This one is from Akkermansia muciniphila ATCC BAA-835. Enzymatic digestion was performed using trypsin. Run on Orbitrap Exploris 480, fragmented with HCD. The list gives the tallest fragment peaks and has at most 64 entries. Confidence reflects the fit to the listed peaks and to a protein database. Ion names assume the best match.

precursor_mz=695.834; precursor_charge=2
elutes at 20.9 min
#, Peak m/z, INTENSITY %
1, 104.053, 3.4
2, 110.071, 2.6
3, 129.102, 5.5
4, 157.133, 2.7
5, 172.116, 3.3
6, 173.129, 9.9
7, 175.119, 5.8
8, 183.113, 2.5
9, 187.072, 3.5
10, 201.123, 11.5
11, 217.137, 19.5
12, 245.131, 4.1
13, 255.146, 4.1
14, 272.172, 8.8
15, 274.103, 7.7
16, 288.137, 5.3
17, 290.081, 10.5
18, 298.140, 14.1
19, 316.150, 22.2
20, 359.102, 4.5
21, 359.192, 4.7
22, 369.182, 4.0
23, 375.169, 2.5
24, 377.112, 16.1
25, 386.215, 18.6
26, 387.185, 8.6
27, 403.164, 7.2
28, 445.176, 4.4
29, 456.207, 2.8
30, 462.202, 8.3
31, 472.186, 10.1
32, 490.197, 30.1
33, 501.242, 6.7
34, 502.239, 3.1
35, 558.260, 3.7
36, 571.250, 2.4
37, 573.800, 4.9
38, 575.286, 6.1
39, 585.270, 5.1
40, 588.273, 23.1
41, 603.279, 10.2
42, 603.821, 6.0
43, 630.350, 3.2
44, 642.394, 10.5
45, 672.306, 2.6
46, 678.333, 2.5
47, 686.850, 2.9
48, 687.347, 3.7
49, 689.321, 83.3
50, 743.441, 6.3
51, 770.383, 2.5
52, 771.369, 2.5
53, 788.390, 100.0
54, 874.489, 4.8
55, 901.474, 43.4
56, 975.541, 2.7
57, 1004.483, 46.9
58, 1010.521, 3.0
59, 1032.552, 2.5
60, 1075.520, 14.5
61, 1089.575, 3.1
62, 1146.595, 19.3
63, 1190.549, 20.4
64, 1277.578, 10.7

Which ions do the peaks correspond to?
175.119 [y1]; 272.172 [y2]; 386.215 [y3]; 501.242 [y4]; 588.273 [y5]; 689.321 [y6]; 788.390 [y7]; 901.474 [y8]; 1004.483 [y9]; 1075.520 [y10]; 1190.549 [y11]; 1277.578 [y12]; 201.123 [b2]; 316.150 [b3]; 387.185 [b4]; 490.197 [b5]; 603.279 [b6]; 255.146 [y2-NH3]; 571.250 [y5-NH3]; 770.383 [y7-H2O]; 771.369 [y7-NH3]; 183.113 [b2-H2O]; 298.140 [b3-H2O]; 472.186 [b5-H2O]; 585.270 [b6-H2O]; 173.129 [a2]; 359.192 [a4]; 462.202 [a5]; 575.286 [a6]; 187.072 [int DA]; 274.103 [int SDA]; 288.137 [int ACI]; 290.081 [int DAC]; 377.112 [int SDAC]; 403.164 [int DACI]

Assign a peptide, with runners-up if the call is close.
LSDACIVTSDNPR, 99%

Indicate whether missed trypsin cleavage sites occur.
Missed sites: 0.